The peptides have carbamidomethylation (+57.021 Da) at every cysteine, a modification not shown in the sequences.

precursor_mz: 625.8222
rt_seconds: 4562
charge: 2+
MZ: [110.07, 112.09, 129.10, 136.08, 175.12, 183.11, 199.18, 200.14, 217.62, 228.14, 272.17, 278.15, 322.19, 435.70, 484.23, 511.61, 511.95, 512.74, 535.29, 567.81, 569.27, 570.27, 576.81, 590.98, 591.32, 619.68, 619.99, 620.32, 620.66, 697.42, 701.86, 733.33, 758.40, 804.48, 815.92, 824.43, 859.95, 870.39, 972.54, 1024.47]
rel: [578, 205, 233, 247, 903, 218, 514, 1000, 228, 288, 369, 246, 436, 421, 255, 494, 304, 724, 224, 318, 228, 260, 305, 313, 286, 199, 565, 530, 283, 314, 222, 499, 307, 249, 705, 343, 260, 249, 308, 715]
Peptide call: LIGPHYYTMR (99%)
Modified residues: none; Chemical formula: C58H87N15O14S; Precursor error: +1.7 ppm; Matched intensity: 38%; From protein: Solute carrier family 7 member 14 (SLC7A14, Q8TBB6); Organism: Homo sapiens; Stretches of unproven order: Y7-M9
Annotated peaks: 175.12 -> y1 | 512.74 -> y8^2 | 1024.47 -> y8 | 110.07 -> imm H | 199.18 -> a2 | 733.33 -> y5 | 435.70 -> y6^2 | 570.27 -> y4 | 484.23 -> y7^2 | 870.39 -> y6 | 136.08 -> imm Y | 569.27 -> y9^2 | 112.09 -> imm R-17

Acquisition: organism=Homo sapiens. Recorded for this sample: material: brain tissue; clinical group: idiopathic Parkinson's disease. Cleaved with trypsin. Instrument: Q Exactive HF, HCD.